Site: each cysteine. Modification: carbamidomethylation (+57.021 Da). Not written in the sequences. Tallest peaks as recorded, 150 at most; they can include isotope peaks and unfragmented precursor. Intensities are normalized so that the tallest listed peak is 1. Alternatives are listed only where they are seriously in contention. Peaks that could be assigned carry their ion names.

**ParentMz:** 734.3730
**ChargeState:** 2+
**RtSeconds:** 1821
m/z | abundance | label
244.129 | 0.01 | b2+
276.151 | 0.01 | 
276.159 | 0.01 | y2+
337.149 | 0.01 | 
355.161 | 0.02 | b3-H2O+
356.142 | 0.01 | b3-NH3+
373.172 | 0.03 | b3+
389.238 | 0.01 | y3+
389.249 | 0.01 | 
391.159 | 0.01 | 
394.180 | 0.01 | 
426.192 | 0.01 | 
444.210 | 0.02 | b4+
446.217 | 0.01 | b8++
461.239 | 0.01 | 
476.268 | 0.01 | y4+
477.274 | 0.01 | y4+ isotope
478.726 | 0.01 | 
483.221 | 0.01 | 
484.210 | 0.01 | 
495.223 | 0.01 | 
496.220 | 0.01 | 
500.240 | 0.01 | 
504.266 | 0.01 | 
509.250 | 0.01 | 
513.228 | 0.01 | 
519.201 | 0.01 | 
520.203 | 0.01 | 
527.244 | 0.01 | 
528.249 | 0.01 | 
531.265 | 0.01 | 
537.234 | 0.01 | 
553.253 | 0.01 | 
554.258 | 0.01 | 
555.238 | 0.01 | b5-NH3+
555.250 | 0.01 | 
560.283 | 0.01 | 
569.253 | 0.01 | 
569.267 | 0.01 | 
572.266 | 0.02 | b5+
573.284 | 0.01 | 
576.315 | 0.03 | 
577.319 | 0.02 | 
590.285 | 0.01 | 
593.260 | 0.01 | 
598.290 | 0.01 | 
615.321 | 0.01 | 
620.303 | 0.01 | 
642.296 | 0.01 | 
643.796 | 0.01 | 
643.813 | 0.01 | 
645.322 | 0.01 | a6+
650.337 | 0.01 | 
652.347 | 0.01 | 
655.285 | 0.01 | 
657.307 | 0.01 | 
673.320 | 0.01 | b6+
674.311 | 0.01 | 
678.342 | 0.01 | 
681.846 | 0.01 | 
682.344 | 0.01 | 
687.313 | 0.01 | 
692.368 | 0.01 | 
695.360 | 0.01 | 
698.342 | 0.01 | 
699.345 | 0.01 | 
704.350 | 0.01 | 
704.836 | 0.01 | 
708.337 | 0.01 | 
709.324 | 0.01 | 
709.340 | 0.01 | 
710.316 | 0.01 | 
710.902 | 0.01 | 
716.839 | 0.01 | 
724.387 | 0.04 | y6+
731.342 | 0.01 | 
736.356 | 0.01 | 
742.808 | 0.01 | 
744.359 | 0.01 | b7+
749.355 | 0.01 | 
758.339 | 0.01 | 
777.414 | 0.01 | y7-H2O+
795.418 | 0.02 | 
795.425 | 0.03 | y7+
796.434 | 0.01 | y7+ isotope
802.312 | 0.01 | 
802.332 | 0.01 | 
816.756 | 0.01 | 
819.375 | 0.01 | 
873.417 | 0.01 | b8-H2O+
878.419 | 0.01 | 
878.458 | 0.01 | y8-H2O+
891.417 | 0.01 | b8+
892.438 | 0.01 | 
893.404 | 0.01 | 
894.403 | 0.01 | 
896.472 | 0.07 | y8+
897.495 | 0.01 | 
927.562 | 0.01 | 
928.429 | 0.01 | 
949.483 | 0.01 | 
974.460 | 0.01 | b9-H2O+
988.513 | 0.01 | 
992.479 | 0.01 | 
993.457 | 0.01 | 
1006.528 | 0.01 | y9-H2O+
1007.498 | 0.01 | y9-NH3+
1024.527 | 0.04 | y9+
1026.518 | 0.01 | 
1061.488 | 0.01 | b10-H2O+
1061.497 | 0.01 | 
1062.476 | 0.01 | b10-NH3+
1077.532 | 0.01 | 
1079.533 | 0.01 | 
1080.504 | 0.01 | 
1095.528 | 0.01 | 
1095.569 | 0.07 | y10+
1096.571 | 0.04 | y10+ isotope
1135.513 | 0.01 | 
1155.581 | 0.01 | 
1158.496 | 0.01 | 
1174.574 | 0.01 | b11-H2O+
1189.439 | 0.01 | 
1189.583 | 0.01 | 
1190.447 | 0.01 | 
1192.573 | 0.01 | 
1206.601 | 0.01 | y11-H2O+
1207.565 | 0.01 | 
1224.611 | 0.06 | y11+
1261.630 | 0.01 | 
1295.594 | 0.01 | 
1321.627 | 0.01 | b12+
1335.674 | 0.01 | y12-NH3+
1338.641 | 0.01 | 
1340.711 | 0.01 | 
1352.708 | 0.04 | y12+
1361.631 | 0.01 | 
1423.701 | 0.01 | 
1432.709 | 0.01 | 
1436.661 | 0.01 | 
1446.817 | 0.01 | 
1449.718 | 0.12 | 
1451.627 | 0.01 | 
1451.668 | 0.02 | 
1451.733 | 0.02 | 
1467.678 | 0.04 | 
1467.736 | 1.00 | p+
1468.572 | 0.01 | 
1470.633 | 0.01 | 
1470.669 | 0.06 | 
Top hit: DKEAQTAFTSLEK (0.99)
Precursor error: +4.2 ppm
Cleavages seen: 12 of 12
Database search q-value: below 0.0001
Protein match: Outer membrane protein assembly factor BamD (bamD, A0A3M7TGE9)
Taxon: Chryseobacterium nematophagum
Neutral mass: 1466.731 Da

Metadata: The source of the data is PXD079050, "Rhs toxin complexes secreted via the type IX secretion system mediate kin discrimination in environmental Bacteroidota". Origin (species): Chryseobacterium nematophagum. Enzymatic digestion was performed using trypsin. Instrument | timsTOF HT.